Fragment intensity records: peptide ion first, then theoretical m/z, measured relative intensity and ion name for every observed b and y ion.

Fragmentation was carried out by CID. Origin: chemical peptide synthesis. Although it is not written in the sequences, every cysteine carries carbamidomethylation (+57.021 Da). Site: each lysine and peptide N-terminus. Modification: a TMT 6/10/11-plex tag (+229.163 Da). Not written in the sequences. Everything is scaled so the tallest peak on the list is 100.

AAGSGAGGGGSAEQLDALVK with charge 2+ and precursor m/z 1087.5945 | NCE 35
[372.24:7] <b2>
[376.28:38] <y1>
[429.27:6] <b3>
[475.34:26] <y2>
[516.30:12] <b4>
[573.32:15] <b5>
[588.43:14] <y3>
[644.36:25] <b6>
[659.47:100] <y4>
[701.38:19] <b7>
[758.40:14] <b8>
[774.49:22] <y5>
[815.42:13] <b9>
[872.44:12] <b10>
[873.47:4] <y17++>
[887.58:15] <y6>
[937.49:4] <y19++>
[959.47:16] <b11>
[1015.63:20] <y7>
[1030.51:17] <b12>
[1144.68:13] <y8>
[1159.55:32] <b13>
[1215.71:11] <y9>
[1287.61:20] <b14>
[1302.75:7] <y10>
[1359.77:8] <y11>
[1400.70:15] <b15>
[1416.79:10] <y12>
[1473.81:9] <y13>
[1515.72:85] <b16>
[1530.83:20] <y14>
[1586.76:14] <b17>
[1601.87:5] <y15>
[1658.89:7] <y16>
[1699.84:19] <b18>
[1745.92:3] <y17>
[1798.91:23] <b19>
[1802.94:10] <y18>
[1873.98:7] <y19>

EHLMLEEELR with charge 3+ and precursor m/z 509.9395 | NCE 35
[175.12:4] <y1>
[248.64:10] <b2++>
[288.20:25] <y2>
[305.18:57] <b3++>
[359.21:3] <b1>
[370.70:55] <b4++>
[394.71:7] <y6++>
[417.25:8] <y3>
[427.24:29] <b5++>
[460.23:7] <y7++>
[491.77:37] <b6++>
[496.27:100] <b2>
[546.29:25] <y4>
[556.29:19] <b7++>
[585.30:3] <y9++>
[609.36:39] <b3>
[620.81:39] <b8++>
[675.33:51] <y5>
[677.35:10] <b9++>
[740.40:16] <b4>
[788.41:65] <y6>
[853.48:3] <b5>
[919.46:18] <y7>
[1032.54:1] <y8>

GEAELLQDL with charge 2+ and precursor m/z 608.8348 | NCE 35
[247.13:25] <y2>
[375.19:36] <y3>
[416.23:3] <b2>
[487.27:9] <b3>
[488.27:22] <y4>
[601.36:7] <y5>
[616.31:22] <b4>
[729.40:70] <b5>
[730.40:17] <y6>
[801.44:3] <y7>
[842.48:100] <b6>
[930.48:4] <y8>
[970.54:61] <b7>
[1085.57:17] <b8>

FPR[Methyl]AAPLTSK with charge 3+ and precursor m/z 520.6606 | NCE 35
[282.68:2] <y3++>
[322.71:19] <b3++>
[358.23:11] <b4++>
[376.28:30] <y1>
[377.24:38] <b1>
[387.75:31] <y5++>
[393.74:30] <b5++>
[423.27:5] <y6++>
[442.27:14] <b6++>
[458.79:2] <y7++>
[463.31:63] <y2>
[474.29:3] <b2>
[498.81:33] <b7++>
[549.34:12] <b8++>
[564.36:100] <y3>
[592.37:64] <y9++>
[677.44:24] <y4>
[715.45:3] <b4>
[774.49:56] <y5>
[786.48:6] <b5>
[845.53:9] <y6>
[916.57:8] <y7>
[996.62:6] <b7>
[1097.67:2] <b8>
[1184.70:2] <b9>